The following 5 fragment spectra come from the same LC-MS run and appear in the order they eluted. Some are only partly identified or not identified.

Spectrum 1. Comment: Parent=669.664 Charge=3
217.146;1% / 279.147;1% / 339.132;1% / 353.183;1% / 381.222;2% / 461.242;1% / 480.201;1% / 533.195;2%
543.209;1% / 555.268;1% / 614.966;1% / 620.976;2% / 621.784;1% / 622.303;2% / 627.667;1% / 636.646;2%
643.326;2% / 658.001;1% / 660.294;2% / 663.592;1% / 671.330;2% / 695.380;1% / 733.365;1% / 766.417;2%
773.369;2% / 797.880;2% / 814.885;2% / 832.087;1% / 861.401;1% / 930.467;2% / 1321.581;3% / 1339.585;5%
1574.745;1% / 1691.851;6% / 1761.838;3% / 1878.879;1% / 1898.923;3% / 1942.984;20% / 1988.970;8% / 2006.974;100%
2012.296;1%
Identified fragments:
* 381.222 = y3
* 695.380 = y6
* 766.417 = y7
* 930.467 = y17^2
* 1691.851 = y15
* 2006.974 = parent
First choice: M(ox)PAVQEM(ox)AHTLAGKEPHK
Probability correct: 90%
Other candidates: none
Calculated mass: 2005.9714 Da; Share of listed intensity explained: 58%; Organism: Akkermansia muciniphila; Stretches of unproven order: P2-A3, V4-L11, G13-E15, P16-K18

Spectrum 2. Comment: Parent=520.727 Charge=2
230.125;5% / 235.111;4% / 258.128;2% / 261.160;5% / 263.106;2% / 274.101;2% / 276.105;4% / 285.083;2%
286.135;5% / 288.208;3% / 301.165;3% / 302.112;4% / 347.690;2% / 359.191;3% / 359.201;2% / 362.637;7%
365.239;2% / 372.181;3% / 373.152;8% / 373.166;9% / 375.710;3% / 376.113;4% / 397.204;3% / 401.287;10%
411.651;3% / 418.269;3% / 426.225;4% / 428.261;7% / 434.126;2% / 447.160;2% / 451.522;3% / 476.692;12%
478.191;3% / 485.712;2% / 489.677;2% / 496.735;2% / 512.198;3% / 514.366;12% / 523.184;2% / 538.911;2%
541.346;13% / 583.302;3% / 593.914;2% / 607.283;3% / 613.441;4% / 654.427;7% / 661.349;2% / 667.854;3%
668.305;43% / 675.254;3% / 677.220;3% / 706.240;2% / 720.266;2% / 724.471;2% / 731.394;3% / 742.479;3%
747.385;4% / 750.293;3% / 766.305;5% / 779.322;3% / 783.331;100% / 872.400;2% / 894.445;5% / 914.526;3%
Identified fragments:
* 230.125 = a2
* 258.128 = b2
* 261.160 = y2
* 302.112 = int WD
* 372.181 = y3-H2O
* 373.152 = b3
* 373.166 = y3-NH3
* 476.692 = y7-NH3^2
* 523.184 = int DFME
* 668.305 = y5
* 766.305 = y6-NH3
* 783.331 = y6
First choice: AWDFMENK
Probability correct: 70%
Other candidates: other, 30%

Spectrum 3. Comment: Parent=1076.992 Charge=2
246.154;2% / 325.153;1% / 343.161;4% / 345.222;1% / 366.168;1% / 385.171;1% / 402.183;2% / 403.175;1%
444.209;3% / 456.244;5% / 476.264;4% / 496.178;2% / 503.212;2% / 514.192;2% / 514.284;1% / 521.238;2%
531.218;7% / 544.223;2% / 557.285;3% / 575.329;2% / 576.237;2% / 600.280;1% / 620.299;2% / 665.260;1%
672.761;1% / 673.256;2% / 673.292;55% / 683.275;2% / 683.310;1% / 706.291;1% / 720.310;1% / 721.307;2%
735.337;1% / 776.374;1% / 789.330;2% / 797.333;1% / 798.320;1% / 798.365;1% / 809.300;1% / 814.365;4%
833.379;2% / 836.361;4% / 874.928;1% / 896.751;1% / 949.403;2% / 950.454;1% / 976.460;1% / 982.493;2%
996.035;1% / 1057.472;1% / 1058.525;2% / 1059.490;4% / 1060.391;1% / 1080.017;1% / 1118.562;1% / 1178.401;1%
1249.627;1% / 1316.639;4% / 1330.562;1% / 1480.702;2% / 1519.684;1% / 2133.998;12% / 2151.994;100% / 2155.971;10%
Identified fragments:
* 325.153 = b4-H2O
* 343.161 = b4
* 456.244 = b5
* 557.285 = b6
* 576.237 = y5
* 673.292 = y6
* 836.361 = y7
* 976.460 = y18-NH3^2
* 1480.702 = b14
First choice: SPSAITSC(cam)SDVVLYPPGC(cam)DK
Probability correct: 90%
Other candidates: none
Calculated mass: 2151.9817 Da; Share of listed intensity explained: 26%; Organism: Akkermansia muciniphila; Stretches of unproven order: S1-A4, S7-L13, P16-K20
Likely co-fragmented peptide: GMVNETSIAETDNGGVVMVAR, 2+, precursor 1075.51. Ions: y2 246.154, y3 345.222, y4 476.264, b5 531.218, y5 575.329, y11 1118.562

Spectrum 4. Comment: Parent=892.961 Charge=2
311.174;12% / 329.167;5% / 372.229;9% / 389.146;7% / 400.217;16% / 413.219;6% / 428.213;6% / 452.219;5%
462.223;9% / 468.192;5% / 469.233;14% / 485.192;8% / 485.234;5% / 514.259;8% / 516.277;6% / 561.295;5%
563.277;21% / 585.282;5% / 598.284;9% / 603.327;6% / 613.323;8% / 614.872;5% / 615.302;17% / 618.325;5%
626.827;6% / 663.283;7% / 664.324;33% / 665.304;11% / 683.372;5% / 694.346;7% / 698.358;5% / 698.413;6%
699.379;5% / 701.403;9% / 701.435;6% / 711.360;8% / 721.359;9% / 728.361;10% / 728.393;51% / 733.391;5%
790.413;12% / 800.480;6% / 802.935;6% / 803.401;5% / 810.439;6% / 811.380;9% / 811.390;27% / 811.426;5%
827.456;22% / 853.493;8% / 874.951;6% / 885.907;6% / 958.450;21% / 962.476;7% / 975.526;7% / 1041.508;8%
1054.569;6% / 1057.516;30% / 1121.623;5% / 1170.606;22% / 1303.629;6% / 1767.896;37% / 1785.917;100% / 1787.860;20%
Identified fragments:
* 311.174 = b3-H2O
* 400.217 = b4
* 462.223 = y4
* 469.233 = b5-H2O
* 563.277 = y5
* 598.284 = b6-NH3
* 615.302 = b6
* 664.324 = y6
* 711.360 = b7-NH3
* 728.393 = b7
* 810.439 = b8-NH3
* 811.390 = y7
* 827.456 = b8
* 958.450 = y8
* 1057.516 = y9
* 1170.606 = y10
First choice: ITNASQLVFFTTATDR
Probability correct: 99%
Other candidates: none
Calculated mass: 1783.9105 Da; Share of listed intensity explained: 41%; Organism: Akkermansia muciniphila; Stretches of unproven order: I1-A4, S5-Q6, A13-R16

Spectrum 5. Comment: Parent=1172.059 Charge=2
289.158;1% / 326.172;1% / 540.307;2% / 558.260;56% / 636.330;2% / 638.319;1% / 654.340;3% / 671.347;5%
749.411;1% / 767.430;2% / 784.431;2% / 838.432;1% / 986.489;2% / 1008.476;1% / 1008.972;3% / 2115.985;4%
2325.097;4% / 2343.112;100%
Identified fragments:
* 289.158 = y2
* 326.172 = int PLD
* 558.260 = y5
* 636.330 = b6-H2O
* 654.340 = b6
* 671.347 = y6
* 767.430 = b7
* 784.431 = y7
* 986.489 = y9
* 2115.985 = y20
* 2343.112 = parent
First choice: LNTPLDLSADEGMSDLIPGDNR
Probability correct: 90%
Other candidates: none
Calculated mass: 2342.1060 Da; Share of listed intensity explained: 93%; Organism: Akkermansia muciniphila; Stretches of unproven order: L1-N2, T3-D6, S8-M13, S14-D15, P18-D20, N21-R22

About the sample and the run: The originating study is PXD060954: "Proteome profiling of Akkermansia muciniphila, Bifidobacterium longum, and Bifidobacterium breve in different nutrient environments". Origin (species): Akkermansia muciniphila ATCC BAA-835. The sample: strain: ATCC BAA-835; treatment: monoculture; medium: BHI base medium; material: cell pellet; time: 24 h. The sample was digested using trypsin. What were the spectra measured on? timsTOF Pro.